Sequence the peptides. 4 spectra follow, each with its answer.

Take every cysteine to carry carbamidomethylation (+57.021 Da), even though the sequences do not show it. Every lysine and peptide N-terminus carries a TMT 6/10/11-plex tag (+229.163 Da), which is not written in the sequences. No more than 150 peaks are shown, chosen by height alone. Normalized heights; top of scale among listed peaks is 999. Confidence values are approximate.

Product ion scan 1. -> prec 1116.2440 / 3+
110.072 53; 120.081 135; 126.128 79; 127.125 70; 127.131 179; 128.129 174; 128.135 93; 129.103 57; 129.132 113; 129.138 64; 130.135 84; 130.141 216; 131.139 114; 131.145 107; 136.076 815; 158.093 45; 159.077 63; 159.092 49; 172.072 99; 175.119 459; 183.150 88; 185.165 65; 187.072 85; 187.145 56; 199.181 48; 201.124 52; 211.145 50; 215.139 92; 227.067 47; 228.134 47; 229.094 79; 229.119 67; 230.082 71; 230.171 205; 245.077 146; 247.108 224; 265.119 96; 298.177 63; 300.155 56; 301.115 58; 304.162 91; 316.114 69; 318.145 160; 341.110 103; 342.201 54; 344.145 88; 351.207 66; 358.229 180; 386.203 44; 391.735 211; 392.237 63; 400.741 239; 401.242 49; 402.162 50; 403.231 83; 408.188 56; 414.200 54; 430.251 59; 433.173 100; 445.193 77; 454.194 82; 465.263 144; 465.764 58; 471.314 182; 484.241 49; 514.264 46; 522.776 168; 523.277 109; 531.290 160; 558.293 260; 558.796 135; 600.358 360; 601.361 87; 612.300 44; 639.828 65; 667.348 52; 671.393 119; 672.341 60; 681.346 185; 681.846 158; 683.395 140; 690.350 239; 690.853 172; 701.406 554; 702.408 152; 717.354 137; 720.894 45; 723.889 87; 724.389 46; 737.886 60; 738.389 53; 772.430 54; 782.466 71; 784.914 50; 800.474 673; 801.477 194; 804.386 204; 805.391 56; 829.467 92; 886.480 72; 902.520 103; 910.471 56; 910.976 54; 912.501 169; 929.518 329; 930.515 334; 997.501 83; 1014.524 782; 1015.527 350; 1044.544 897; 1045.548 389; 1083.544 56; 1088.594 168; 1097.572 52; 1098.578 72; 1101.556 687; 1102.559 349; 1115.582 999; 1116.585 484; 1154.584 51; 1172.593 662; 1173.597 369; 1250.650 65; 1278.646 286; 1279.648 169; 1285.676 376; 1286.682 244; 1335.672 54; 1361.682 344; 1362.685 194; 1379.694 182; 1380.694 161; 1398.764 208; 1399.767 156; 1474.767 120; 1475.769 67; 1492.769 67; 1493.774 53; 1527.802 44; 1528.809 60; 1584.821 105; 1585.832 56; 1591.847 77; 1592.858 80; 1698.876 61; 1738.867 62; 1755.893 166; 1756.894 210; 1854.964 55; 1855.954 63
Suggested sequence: QIETVEDAYTLVGNGELLASPLSGEQVER
Conf.: very high
Error: -1.2 ppm
Fragment ions: 175.119 (y1), 304.162 (y2), 403.231 (y3), 531.290 (y4), 717.354 (y6), 804.386 (y7), 1014.524 (y9), 1101.556 (y10), 1172.593 (y11), 1285.676 (y12), 1398.764 (y13), 1527.802 (y14), 1584.821 (y15), 1698.876 (y16), 1755.893 (y17), 1854.964 (y18), 358.229 (b1), 471.314 (b2), 600.358 (b3), 701.406 (b4), 800.474 (b5), 929.518 (b6), 1044.544 (b7), 1278.646 (b9), 1379.694 (b10), 1492.769 (b11), 1591.847 (b12), 158.093 (y1-NH3), 386.203 (y3-NH3), 514.264 (y4-NH3), 997.501 (y9-NH3), 1083.544 (y10-H2O), 1154.584 (y11-H2O), 1738.867 (y17-NH3), 683.395 (b4-H2O), 782.466 (b5-H2O), 1097.572 (b8-H2O), 1361.682 (b10-H2O), 1474.767 (b11-H2O), 1250.650 (a9), 159.077 (internal AS), 172.072 (internal GN), 183.150 (internal PL-CO), 187.072 (internal DA), 187.145 (internal TL-CO), 201.124 (internal TV), 211.145 (internal PL), 215.139 (internal TL), 227.067 (internal ED-H2O), 228.134 (internal QV), 229.094 (internal GNG), 229.119 (internal VE), 245.077 (internal ED), 247.108 (internal YT-H2O), 265.119 (internal YT), 298.177 (internal SPL), 300.155 (internal GEL), 301.115 (internal NGE), 316.114 (internal EDA), 344.145 (internal VED), 402.162 (internal SGEQ), 414.200 (internal NGEL), 445.193 (internal TVED), 484.241 (internal PLSGE), 612.300 (internal PLSGEQ), 136.076 (immonium Y), 230.171 (cleaved tag), 126.128 (tag reporter), 127.125 (tag reporter), 127.131 (tag reporter), 128.129 (tag reporter), 128.135 (tag reporter), 129.132 (tag reporter), 129.138 (tag reporter), 130.135 (tag reporter), 130.141 (tag reporter), 131.139 (tag reporter), 131.145 (tag reporter), 601.361 (b3 13C), 702.408 (b4 13C), 801.477 (b5 13C), 805.391 (y7 13C), 930.515 (b6 13C), 1015.527 (y9 13C), 1045.548 (b7 13C), 1102.559 (y10 13C), 1173.597 (y11 13C), 1279.648 (b9 13C), 1286.682 (y12 13C), 1362.685 (b10-H2O 13C), 1380.694 (b10 13C), 1399.767 (y13 13C), 1475.769 (b11-H2O 13C), 1493.774 (b11 13C), 1528.809 (y14 13C), 1585.832 (y15 13C), 1592.858 (b12 13C), 1756.894 (y17 13C), 1855.954 (y18 13C)

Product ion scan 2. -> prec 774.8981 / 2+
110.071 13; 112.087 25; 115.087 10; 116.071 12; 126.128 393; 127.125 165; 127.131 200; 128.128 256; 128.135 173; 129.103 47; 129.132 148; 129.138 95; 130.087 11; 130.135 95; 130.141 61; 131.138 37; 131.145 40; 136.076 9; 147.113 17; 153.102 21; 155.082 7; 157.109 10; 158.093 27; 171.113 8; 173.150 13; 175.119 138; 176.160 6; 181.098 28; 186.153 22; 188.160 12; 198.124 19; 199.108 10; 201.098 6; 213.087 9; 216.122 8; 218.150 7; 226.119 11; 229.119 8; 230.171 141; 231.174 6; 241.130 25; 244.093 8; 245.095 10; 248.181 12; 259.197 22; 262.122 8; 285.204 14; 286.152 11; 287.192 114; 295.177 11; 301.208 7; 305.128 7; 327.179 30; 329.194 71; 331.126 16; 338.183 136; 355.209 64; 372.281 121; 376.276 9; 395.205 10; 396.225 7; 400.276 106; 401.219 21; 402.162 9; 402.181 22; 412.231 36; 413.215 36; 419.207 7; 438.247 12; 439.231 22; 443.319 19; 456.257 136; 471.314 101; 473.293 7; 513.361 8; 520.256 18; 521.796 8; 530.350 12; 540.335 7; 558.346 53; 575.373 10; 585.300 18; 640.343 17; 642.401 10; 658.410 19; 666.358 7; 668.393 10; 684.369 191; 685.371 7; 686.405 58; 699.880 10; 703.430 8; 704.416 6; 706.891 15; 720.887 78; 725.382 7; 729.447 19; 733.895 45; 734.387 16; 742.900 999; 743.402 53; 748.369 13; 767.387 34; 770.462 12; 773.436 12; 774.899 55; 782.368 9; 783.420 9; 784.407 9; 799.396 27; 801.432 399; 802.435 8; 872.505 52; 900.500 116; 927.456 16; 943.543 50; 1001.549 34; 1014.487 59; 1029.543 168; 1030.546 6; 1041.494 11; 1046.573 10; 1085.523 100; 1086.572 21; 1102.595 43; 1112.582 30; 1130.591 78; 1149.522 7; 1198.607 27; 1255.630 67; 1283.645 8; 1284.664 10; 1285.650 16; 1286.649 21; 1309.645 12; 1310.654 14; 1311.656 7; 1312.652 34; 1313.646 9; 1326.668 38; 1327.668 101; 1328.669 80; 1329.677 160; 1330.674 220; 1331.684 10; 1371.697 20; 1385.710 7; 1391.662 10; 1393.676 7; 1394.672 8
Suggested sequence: GIASQDVETPM(+15.99)R
Conf.: very high
Error: -0.0 ppm
Fragment ions: 175.119 (y1), 419.207 (y3), 520.256 (y4), 748.369 (y6), 1149.522 (y10), 287.192 (b1), 400.276 (b2), 471.314 (b3), 558.346 (b4), 686.405 (b5), 801.432 (b6), 900.500 (b7), 1029.543 (b8), 1130.591 (b9), 157.109 (y1-H2O), 158.093 (y1-NH3), 305.128 (y2-NH3), 355.209 (y3-CH4SO), 402.181 (y3-NH3), 456.257 (y4-CH4SO), 585.300 (y5-CH4SO), 684.369 (y6-CH4SO), 799.396 (y7-CH4SO), 927.456 (y8-CH4SO), 1014.487 (y9-CH4SO), 1085.523 (y10-CH4SO), 1198.607 (y11-CH4SO), 540.335 (b4-H2O), 668.393 (b5-H2O), 783.420 (b6-H2O), 784.407 (b6-NH3), 1112.582 (b9-H2O), 259.197 (a1), 372.281 (a2), 443.319 (a3), 530.350 (a4), 658.410 (a5), 773.436 (a6), 872.505 (a7), 1001.549 (a8), 1102.595 (a9), 742.900 (parent-CH4SO^2+), 774.899 (parent^2+), 331.126 (internal SQD), 402.162 (internal ASQD), 112.087 (immonium R-NH3), 230.171 (cleaved tag), 126.128 (tag reporter), 127.125 (tag reporter), 127.131 (tag reporter), 128.128 (tag reporter), 128.135 (tag reporter), 129.132 (tag reporter), 129.138 (tag reporter), 130.135 (tag reporter), 130.141 (tag reporter), 131.138 (tag reporter), 131.145 (tag reporter), 231.174 (cleaved tag 13C), 685.371 (y6-CH4SO 13C), 743.402 (parent-CH4SO^2+ 13C), 802.435 (b6 13C), 1030.546 (b8 13C)

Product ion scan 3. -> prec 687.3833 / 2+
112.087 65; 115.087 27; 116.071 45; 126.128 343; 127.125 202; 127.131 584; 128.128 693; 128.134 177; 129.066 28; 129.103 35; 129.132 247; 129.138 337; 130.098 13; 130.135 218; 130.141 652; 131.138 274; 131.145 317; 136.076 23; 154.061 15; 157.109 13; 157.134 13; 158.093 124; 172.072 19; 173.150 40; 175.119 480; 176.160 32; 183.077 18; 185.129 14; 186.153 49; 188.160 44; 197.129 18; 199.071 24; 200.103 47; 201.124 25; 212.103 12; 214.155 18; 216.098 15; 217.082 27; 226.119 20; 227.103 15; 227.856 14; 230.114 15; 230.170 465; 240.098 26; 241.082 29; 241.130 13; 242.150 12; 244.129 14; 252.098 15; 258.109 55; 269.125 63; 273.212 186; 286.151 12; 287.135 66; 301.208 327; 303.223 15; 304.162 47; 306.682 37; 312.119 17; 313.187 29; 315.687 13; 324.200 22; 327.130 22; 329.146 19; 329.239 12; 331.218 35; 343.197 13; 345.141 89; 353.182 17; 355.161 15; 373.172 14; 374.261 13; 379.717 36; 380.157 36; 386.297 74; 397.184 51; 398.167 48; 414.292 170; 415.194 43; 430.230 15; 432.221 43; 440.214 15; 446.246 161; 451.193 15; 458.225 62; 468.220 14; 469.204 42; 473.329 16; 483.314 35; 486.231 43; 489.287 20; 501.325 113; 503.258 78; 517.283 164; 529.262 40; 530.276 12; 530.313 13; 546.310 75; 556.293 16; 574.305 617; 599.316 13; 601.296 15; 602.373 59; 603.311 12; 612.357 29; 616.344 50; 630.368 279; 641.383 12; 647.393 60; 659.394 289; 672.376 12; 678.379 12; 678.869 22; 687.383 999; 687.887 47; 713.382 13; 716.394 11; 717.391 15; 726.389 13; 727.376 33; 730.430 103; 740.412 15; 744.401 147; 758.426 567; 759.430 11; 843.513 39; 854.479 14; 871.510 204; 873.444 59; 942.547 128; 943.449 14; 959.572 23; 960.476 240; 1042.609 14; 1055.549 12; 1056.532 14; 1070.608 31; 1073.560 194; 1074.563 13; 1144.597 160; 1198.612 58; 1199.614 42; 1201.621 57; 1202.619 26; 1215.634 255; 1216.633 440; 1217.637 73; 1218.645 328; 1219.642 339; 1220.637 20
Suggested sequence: AISEQIAQER
Conf.: very high
Error: +0.5 ppm
Fragment ions: 175.119 (y1), 304.162 (y2), 432.221 (y3), 503.258 (y4), 616.344 (y5), 744.401 (y6), 873.444 (y7), 960.476 (y8), 1073.560 (y9), 301.208 (b1), 414.292 (b2), 501.325 (b3), 630.368 (b4), 758.426 (b5), 871.510 (b6), 942.547 (b7), 1070.608 (b8), 157.109 (y1-H2O), 158.093 (y1-NH3), 286.151 (y2-H2O), 287.135 (y2-NH3), 415.194 (y3-NH3), 486.231 (y4-NH3), 599.316 (y5-NH3), 726.389 (y6-H2O), 727.376 (y6-NH3), 943.449 (y8-NH3), 1055.549 (y9-H2O), 1056.532 (y9-NH3), 483.314 (b3-H2O), 612.357 (b4-H2O), 740.412 (b5-H2O), 854.479 (b6-NH3), 273.212 (a1), 386.297 (a2), 473.329 (a3), 602.373 (a4), 730.430 (a5), 843.513 (a6), 1042.609 (a8), 678.379 (parent-H2O^2+), 678.869 (parent-NH3^2+), 687.383 (parent^2+), 157.134 (internal IA-CO), 185.129 (internal IA), 199.071 (internal SE-H2O), 200.103 (internal AQ), 201.124 (internal IS), 214.155 (internal QI-CO), 217.082 (internal SE), 230.114 (internal EQ-CO), 240.098 (internal EQ-H2O), 242.150 (internal QI), 258.109 (internal EQ), 313.187 (internal QIA), 327.130 (internal SEQ-H2O), 329.146 (internal AQE), 345.141 (internal SEQ), 458.225 (internal ISEQ), 112.087 (immonium R-NH3), 230.170 (cleaved tag), 126.128 (tag reporter), 127.125 (tag reporter), 127.131 (tag reporter), 128.128 (tag reporter), 128.134 (tag reporter), 129.132 (tag reporter), 129.138 (tag reporter), 130.135 (tag reporter), 130.141 (tag reporter), 131.138 (tag reporter), 131.145 (tag reporter), 687.887 (parent^2+ 13C), 759.430 (b5 13C), 1074.563 (y9 13C)

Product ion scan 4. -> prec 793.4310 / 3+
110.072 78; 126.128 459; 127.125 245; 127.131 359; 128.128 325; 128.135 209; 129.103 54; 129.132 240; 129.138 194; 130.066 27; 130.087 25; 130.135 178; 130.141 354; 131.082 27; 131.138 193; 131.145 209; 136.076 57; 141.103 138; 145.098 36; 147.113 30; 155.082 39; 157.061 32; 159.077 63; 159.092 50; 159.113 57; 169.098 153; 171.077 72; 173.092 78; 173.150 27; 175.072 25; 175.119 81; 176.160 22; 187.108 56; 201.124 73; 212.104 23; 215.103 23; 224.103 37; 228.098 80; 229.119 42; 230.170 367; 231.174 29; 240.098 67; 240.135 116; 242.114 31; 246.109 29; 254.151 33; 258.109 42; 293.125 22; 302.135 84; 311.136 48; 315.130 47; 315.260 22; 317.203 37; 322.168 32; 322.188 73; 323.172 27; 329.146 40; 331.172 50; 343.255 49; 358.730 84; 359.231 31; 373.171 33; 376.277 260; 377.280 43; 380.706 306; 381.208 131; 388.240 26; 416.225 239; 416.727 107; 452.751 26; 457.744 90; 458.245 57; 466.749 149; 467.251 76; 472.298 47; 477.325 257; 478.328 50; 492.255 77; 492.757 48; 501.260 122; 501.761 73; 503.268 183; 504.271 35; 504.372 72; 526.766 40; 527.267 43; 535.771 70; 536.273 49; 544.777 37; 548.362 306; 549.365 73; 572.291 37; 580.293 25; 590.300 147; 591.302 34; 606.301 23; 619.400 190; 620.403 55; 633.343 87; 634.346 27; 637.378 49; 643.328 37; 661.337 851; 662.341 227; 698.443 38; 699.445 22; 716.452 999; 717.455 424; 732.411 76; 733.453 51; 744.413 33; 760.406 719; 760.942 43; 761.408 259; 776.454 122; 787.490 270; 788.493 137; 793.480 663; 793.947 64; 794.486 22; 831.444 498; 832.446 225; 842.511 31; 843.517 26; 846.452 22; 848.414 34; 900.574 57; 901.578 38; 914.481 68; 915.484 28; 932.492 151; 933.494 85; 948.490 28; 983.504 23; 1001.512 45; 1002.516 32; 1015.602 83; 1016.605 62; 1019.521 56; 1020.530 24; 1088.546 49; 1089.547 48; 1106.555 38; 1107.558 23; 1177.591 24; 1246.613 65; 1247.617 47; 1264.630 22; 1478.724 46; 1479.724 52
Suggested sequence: SADSAVATSSASVDIAPAATK
Conf.: very high
Error: -1.3 ppm
Fragment ions: 376.277 (y1), 477.325 (y2), 548.362 (y3), 619.400 (y4), 716.452 (y5), 358.730 (y5^2+), 787.490 (y6), 900.574 (y7), 1015.602 (y8), 317.203 (b1), 388.240 (b2), 503.268 (b3), 590.300 (b4), 661.337 (b5), 760.406 (b6), 831.444 (b7), 932.492 (b8), 1019.521 (b9), 1106.555 (b10), 1177.591 (b11), 1264.630 (b12), 1478.724 (b14), 698.443 (y5-H2O), 572.291 (b4-H2O), 643.328 (b5-H2O), 914.481 (b8-H2O), 1001.512 (b9-H2O), 1088.546 (b10-H2O), 1246.613 (b12-H2O), 633.343 (a5), 732.411 (a6), 131.082 (internal SA-CO), 141.103 (internal AP-CO), 145.098 (internal AT-CO), 155.082 (internal AT-H2O), 157.061 (internal SS-H2O), 159.077 (internal SA), 159.113 (internal SV-CO), 169.098 (internal AP), 173.092 (internal AT), 175.072 (internal SS), 187.108 (internal SV), 201.124 (internal DI-CO), 215.103 (internal VD), 228.098 (internal SSA-H2O), 229.119 (internal DI), 240.135 (internal APA), 246.109 (internal SSA), 302.135 (internal SVD), 373.171 (internal DSAV), 230.170 (cleaved tag), 126.128 (tag reporter), 127.125 (tag reporter), 127.131 (tag reporter), 128.128 (tag reporter), 128.135 (tag reporter), 129.132 (tag reporter), 129.138 (tag reporter), 130.135 (tag reporter), 130.141 (tag reporter), 131.138 (tag reporter), 131.145 (tag reporter), 231.174 (cleaved tag 13C), 359.231 (y5^2+ 13C), 377.280 (y1 13C), 478.328 (y2 13C), 504.271 (b3 13C), 549.365 (y3 13C), 591.302 (b4 13C), 620.403 (y4 13C), 634.346 (a5 13C), 662.341 (b5 13C), 699.445 (y5-H2O 13C), 717.455 (y5 13C), 761.408 (b6 13C), 788.493 (y6 13C), 832.446 (b7 13C), 901.578 (y7 13C), 915.484 (b8-H2O 13C), 933.494 (b8 13C), 1002.516 (b9-H2O 13C), 1016.605 (y8 13C), 1020.530 (b9 13C), 1089.547 (b10-H2O 13C), 1107.558 (b10 13C), 1247.617 (b12-H2O 13C), 1479.724 (b14 13C)

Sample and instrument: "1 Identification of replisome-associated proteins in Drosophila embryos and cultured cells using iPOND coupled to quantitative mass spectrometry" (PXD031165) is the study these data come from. The specimen is from Drosophila melanogaster. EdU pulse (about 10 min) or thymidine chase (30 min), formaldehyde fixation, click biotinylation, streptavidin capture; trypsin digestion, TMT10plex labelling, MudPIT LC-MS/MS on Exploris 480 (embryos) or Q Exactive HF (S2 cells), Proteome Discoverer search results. Enzyme: trypsin. The fragmentation method was HCD.